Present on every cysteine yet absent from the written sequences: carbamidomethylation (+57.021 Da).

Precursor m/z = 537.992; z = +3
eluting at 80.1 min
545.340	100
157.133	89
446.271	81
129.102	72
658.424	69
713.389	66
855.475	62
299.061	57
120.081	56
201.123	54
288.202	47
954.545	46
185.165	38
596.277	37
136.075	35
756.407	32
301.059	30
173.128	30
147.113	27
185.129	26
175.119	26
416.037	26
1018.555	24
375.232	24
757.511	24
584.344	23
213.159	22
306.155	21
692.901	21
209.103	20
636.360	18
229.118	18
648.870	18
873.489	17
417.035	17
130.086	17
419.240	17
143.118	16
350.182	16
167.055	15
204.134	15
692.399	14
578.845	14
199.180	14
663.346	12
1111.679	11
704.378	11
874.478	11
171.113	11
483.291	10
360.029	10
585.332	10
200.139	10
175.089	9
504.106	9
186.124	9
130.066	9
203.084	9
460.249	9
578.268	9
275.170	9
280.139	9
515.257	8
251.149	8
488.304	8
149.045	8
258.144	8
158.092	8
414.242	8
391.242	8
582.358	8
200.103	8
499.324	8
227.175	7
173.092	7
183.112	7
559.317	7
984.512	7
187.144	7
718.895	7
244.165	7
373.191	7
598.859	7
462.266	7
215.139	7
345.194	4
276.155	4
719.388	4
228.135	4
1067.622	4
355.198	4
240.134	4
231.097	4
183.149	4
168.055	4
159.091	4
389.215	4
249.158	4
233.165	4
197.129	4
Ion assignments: y1 at 175.119 | y3 at 375.232 | y4 at 446.271 | y5 at 545.340 | y6 at 658.424 | y11 at 1111.679 | b2 at 203.084 | b4 at 373.191 | b5^2 at 251.149 | b8 at 756.407 | b9 at 855.475 | b10 at 954.545 | b11 at 1067.622 | y1-17 at 158.092 | b9-18^2 at 419.240 | a2 at 175.089 | a4 at 345.194 | internal SAV-18 at 240.134 | internal SAV at 258.144 | internal PSAV at 355.198
Peptide call: MAGLKPSAVVIVATVR
Match probability: 99%
Mods: none | Formula: C72H130N20O19S | Theoretical neutral mass: 1610.9542 Da | Backbone bonds with an ion: 10 of 15 | Measured neutral mass: 1610.954 Da | Stretches of unproven order: M1-A2, G3-L4, P6-A8, T14-V15

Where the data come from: Peptides were generated by digestion with trypsin.